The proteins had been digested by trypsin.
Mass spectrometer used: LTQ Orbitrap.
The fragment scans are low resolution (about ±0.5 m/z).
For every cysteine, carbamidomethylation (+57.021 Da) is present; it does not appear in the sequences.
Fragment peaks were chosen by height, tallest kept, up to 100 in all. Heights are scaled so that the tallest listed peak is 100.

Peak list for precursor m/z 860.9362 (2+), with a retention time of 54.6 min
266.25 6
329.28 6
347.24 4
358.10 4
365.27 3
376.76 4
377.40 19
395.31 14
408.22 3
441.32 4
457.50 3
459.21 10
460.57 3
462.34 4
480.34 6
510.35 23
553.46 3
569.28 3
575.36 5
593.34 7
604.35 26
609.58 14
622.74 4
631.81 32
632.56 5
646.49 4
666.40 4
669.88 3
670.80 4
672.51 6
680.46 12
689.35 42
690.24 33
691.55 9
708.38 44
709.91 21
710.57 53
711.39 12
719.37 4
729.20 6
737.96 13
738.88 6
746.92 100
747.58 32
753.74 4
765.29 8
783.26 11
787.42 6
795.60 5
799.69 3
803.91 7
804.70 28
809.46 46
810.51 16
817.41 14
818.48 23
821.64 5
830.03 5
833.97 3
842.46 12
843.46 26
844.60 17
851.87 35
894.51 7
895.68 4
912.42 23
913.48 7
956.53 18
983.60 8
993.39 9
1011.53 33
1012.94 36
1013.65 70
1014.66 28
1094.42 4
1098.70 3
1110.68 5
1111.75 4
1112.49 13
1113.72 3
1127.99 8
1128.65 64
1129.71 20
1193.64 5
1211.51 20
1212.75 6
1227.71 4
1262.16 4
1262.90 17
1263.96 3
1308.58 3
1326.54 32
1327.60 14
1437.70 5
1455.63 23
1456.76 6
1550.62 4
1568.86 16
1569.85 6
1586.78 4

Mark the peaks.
{"y2": 266.25, "y3-18": 377.40, "y3": 395.31, "b4-18": 441.32, "b4": 459.21, "y4": 510.35, "b5-18": 575.36, "b5": 593.34, "y5": 609.58, "y11(2+)": 631.81, "a6 or y12-18(2+)": 680.46, "y12(2+)": 689.35, "b6": 708.38, "y6": 710.57, "y6 M+1": 711.39, "y13-18(2+)": 737.96, "y13(2+)": 746.92, "b7": 765.29, "y14(2+)": 804.70, "y7": 809.46, "y7 M+1": 810.51, "p-18(2+)": 851.87, "b8-18": 894.51, "b8-18 M+1": 895.68, "b8": 912.42, "b8 M+1": 913.48, "y8": 956.53, "a9": 983.60, "b9-18": 993.39, "b9": 1011.53, "y9": 1013.65, "y9 M+1": 1014.66, "b10-18": 1094.42, "y10-18": 1110.68, "y10-18 M+1": 1111.75, "b10": 1112.49, "y10": 1128.65, "y10 M+1": 1129.71, "b11-18": 1193.64, "b11": 1211.51, "y11": 1262.90, "y11 M+1": 1263.96, "b12-18": 1308.58, "b12": 1326.54, "b12 M+1": 1327.60, "b13-18": 1437.70, "b13": 1455.63, "b13 M+1": 1456.76, "b14-18": 1550.62, "b14": 1568.86, "b14 M+1": 1569.85}

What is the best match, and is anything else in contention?
IDDDK(+6)DGFVTVDELK(+6) (prob. 0.99)

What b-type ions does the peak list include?
b4, b5, b6, b7, b8, b9, b10, b11, b12, b13 and b14.

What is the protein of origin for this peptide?
Calumenin (Calu, O35887), residues 80 to 94.